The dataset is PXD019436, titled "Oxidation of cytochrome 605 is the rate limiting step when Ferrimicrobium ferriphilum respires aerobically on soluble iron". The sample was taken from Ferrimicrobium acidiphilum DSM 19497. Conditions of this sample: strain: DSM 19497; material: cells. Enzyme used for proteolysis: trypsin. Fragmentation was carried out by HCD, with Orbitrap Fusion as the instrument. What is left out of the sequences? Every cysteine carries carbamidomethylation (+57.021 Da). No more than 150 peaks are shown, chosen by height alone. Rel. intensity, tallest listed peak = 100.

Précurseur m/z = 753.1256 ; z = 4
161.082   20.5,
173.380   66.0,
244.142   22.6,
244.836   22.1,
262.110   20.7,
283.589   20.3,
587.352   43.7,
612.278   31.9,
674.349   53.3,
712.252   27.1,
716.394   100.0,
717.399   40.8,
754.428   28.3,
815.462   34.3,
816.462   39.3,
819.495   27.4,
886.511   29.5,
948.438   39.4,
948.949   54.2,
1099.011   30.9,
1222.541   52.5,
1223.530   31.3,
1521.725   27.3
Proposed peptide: EGFGALVPDTYRVPYDDVEAVEAEIVR (uncertain, 60%)
Matched peaks: 587.352 [y5], 674.349 [b7], 716.394 [y6], 717.399 [y6 isotope], 815.462 [y7], 948.438 [b17 2+]